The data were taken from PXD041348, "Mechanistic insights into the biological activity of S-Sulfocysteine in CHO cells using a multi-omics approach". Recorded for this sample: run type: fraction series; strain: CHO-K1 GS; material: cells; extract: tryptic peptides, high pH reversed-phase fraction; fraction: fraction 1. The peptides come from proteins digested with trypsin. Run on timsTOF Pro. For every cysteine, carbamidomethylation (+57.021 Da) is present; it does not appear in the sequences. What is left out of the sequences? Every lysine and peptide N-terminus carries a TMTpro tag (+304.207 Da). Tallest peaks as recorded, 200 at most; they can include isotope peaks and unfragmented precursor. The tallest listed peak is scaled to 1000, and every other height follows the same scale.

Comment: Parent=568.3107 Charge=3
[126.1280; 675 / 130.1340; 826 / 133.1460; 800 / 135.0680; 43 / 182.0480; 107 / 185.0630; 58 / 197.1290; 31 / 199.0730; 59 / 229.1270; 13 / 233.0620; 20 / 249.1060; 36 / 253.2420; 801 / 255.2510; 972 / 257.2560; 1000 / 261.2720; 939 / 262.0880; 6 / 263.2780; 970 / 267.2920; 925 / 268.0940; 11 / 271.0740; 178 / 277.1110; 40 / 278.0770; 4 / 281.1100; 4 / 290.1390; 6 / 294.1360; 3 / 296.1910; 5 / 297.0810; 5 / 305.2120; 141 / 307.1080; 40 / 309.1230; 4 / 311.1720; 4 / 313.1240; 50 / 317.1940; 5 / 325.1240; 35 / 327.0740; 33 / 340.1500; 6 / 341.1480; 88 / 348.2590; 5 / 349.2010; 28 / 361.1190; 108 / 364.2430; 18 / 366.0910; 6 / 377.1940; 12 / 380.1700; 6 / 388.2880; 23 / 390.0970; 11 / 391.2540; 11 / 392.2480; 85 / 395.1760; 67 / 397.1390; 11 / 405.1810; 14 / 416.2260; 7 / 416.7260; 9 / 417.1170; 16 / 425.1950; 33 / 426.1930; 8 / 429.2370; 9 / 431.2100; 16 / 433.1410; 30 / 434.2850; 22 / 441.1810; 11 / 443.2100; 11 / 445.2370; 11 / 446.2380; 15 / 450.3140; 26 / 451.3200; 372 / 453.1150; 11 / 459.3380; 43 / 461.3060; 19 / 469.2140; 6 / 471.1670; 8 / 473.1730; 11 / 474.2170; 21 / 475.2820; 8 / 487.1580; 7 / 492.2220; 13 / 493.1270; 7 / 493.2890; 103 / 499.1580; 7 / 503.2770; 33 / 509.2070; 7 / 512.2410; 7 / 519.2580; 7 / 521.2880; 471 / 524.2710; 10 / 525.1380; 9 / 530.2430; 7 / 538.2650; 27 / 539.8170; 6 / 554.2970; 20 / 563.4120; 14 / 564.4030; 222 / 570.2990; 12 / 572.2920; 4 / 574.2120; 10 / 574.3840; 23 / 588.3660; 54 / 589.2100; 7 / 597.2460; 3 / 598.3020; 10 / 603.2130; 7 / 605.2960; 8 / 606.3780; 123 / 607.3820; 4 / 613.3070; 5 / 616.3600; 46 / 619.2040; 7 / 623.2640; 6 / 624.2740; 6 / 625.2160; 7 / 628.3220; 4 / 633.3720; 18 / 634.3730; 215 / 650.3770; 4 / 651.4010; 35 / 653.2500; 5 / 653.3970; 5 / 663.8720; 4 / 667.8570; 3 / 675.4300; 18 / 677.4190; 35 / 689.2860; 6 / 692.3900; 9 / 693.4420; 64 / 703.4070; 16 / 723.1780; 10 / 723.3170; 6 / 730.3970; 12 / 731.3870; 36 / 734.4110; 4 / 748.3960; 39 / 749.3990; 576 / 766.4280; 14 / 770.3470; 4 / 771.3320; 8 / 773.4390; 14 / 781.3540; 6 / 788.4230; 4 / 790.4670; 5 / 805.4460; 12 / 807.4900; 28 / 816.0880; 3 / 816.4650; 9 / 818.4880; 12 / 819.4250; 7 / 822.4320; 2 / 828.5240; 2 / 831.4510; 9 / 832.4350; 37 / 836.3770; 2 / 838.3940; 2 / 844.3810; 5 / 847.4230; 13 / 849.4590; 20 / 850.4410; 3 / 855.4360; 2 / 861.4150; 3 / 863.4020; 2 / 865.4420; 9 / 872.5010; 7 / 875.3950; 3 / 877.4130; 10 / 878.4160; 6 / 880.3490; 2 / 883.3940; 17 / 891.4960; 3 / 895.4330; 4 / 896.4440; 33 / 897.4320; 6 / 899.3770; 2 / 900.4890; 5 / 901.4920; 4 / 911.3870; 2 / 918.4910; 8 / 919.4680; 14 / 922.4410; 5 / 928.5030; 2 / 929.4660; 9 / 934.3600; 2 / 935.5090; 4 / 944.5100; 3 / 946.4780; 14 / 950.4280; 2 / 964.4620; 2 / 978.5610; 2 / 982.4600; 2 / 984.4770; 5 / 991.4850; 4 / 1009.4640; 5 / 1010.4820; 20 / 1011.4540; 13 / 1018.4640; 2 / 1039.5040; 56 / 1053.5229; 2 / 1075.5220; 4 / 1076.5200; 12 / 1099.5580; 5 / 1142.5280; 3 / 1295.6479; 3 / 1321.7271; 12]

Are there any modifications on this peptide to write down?
Yes, specifically oxidation on M5.

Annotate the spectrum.
reporter ion 130.1340
reporter ion 133.1460
reporter ion 126.1280
b4 749.3990
b2 521.2880
y1 451.3200
y2 564.4030
b3 634.3730
intact tag 305.2120
a3 606.3780
a2 493.2890
b1 392.2480
y3 693.4420
b3-H2O 616.3600
b5-CH4SO 832.4350
b4-H2O 731.3870
b2-H2O 503.2770
b5 896.4440
y4 807.4900
b6 1010.4820
y3-H2O 675.4300
b6-CH4SO 946.4780
y4-NH3 790.4670
a3 13C 607.3820
b7-CH4SO 1075.5220

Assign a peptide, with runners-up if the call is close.
SEIDM(ox)NEIK, probability 99%

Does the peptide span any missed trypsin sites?
No site was missed.

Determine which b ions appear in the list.
b1, b2, b3, b4, b5 and b6.

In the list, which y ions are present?
y1, y2, y3 and y4.

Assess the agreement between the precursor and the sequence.
With a calculated m/z of 568.3108, the error comes to -0.1 ppm.